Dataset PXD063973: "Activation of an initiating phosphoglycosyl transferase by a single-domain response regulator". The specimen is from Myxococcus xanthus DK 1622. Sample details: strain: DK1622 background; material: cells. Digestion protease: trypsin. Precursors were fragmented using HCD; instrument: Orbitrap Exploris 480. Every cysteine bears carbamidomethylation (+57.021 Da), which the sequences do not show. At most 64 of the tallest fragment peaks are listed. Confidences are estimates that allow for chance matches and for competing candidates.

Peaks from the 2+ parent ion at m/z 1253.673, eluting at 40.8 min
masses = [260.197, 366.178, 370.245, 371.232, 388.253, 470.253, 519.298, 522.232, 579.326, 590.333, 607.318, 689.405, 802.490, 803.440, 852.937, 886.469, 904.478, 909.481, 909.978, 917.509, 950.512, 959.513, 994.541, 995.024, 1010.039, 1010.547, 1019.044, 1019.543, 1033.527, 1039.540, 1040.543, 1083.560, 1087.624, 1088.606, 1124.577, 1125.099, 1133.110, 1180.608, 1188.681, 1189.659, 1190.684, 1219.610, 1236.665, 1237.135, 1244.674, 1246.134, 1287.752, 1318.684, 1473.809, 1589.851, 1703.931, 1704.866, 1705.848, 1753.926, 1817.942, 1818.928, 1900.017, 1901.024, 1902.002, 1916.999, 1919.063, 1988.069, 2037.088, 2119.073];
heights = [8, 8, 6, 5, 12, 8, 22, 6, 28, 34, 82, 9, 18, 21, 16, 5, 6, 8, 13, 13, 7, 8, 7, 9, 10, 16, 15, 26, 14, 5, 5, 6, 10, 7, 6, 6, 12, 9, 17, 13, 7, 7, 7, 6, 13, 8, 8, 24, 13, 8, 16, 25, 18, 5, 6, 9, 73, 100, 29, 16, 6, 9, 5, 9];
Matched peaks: 260.197 [y(2)] | 388.253 [y(3)] | 519.298 [y(4)] | 590.333 [y(5)] | 689.405 [y(6)] | 802.490 [y(7)] | 917.509 [y(8)] | 1087.624 [y(10)] | 1188.681 [y(11)] | 1287.752 [y(12)] | 1473.809 [y(13)] | 1703.931 [y(15)] | 1900.017 [y(17)] | 950.512 [y(17)++] | 2037.088 [y(18)] | 1019.044 [y(18)++] | 1083.560 [y(19)++] | 1133.110 [y(20)++] | 470.253 [b(4)] | 607.318 [b(5)] | 803.440 [b(7)] | 904.478 [b(8)] | 1033.527 [b(9)] | 1219.610 [b(10)] | 1318.684 [b(11)] | 1589.851 [b(14)] | 1704.866 [b(15)] | 852.937 [b(15)++] | 1817.942 [b(16)] | 909.481 [b(16)++] | 1916.999 [b(17)] | 1988.069 [b(18)] | 994.541 [b(18)++] | 2119.073 [b(19)] | 1180.608 [b(21)++] | 370.245 [y(3)-H2O] | 371.232 [y(3)-NH3] | 1010.039 [y(18)-H2O++] | 1010.547 [y(18)-NH3++] | 1124.577 [y(20)-NH3++] | 886.469 [b(8)-H2O] | 579.326 [a(5)] | 1244.674 [precursor-H2O++] | 366.178 [internal VEH] | 909.978 [b(16)++ isotope] | 1019.543 [y(18)++ isotope] | 1901.024 [y(17) isotope]
Top hit: LQVEHPVTEWVTGLDLVAMQIK (99%)
Modifications: none
Formula: C114H184N28O33S
Share of listed intensity explained: 84%
Bond coverage: 18 of 21
Organism: Myxococcus xanthus
Precursor neutral mass: 2505.331 Da
Order taken from the database: L1-Q2, P6-V7, G13-L14